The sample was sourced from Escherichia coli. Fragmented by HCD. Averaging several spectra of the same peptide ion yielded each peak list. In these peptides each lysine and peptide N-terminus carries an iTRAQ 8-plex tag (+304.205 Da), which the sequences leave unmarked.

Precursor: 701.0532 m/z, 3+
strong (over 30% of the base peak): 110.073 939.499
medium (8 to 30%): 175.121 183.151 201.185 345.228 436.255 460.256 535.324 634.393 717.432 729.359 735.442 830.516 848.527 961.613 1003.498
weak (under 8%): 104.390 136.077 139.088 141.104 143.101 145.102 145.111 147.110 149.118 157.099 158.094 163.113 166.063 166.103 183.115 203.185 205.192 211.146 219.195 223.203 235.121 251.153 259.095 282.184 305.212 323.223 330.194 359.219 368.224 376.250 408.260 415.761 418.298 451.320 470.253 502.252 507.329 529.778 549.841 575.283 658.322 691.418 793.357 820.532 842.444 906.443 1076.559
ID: MVVTLIHPIAM[Oxidation]DDGLR (secure)
Mods: oxidation on M11
Theoretical neutral mass: 2100.1378 Da
Stretches of unproven order: A10-M11, G14-L15
Matched peaks: Imm-H = 110.07; y1-NH3 = 158.09; y1 = 175.12; internal-PI-CO = 183.15; internal-PI = 211.15; internal-HP = 235.12; internal-IH = 251.15; internal-PIA = 282.18; intact tag = 305.21; y3 = 345.23; a1 = 408.26; b1 = 436.26; y4 = 460.26; y9-CH4SO²⁺ = 470.25; y9²⁺ = 502.25; a2 = 507.33; b2 = 535.32; b7²⁺ = 549.84; y5 = 575.28; b3 = 634.39; y6-CH4SO = 658.32; b4-H2O = 717.43; y7-CH4SO = 729.36; b4 = 735.44; y7 = 793.36; a5 = 820.53; b5-H2O = 830.52; y8-CH4SO = 842.44; b5 = 848.53; y8 = 906.44; y9-CH4SO = 939.50; b6 = 961.61; y9 = 1003.50; y10-CH4SO = 1076.56